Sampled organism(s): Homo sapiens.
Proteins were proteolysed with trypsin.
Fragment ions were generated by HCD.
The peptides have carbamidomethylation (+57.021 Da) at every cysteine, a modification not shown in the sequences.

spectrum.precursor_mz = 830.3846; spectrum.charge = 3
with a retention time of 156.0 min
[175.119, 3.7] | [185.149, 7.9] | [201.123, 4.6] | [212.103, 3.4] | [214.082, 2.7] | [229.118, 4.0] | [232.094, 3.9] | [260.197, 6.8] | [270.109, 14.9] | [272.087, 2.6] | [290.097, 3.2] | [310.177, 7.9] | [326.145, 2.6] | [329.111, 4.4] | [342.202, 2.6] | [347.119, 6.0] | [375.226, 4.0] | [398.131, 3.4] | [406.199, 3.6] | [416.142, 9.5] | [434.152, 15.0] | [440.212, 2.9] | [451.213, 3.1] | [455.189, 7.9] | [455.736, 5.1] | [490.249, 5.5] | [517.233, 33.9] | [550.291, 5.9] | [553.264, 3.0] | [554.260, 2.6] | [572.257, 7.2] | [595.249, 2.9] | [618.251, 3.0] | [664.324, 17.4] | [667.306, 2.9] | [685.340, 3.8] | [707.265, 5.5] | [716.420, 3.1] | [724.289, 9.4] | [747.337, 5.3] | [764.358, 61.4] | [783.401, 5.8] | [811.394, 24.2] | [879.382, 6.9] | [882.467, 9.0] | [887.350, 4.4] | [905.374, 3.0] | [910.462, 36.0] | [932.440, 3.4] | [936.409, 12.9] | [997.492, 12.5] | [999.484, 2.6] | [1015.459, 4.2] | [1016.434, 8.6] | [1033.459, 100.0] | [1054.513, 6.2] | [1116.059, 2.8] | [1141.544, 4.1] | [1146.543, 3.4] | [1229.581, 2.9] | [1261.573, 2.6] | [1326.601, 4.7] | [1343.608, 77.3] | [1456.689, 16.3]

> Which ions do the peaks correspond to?
310.177 → y2
553.264 → y4
667.306 → y5
764.358 → y6
879.382 → y7
936.409 → y8
1033.459 → y9
517.233 → y9^2
1146.543 → y10
1261.573 → y11
451.213 → b3
664.324 → b5
811.394 → b6
406.199 → b6^2
910.462 → b7
455.736 → b7^2
997.492 → b8
1054.513 → b9
1141.544 → b10
1343.608 → b12
1456.689 → b13
747.337 → y6-NH3
1015.459 → y9-H2O
1016.434 → y9-NH3
490.249 → b8-H2O^2
783.401 → a6
882.467 → a7
201.123 → internal DI-CO
212.103 → internal PN
214.082 → internal SGS-H2O
229.118 → internal DI
232.094 → internal SGS
270.109 → internal PGD
272.087 → internal SSD-H2O
290.097 → internal SSD
326.145 → internal PNN
347.119 → internal GSSD
455.189 → internal PNNE
595.249 → internal PGDPNN
618.251 → internal PNNEY

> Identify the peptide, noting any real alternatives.
  RYMVNFVSGSSDIPGDPNNEYK	99%

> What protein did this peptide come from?
Sterile alpha motif domain-containing protein 9 (SAMD9, Q5K651), residues 1226 to 1247.

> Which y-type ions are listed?
y2, y4, y5, y6, y7, y8, y9, y10 and y11.

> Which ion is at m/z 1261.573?
Assignment for m/z 1261.573: y11, i.e. the last 11 residues (DIPGDPNNEYK), charge 1+.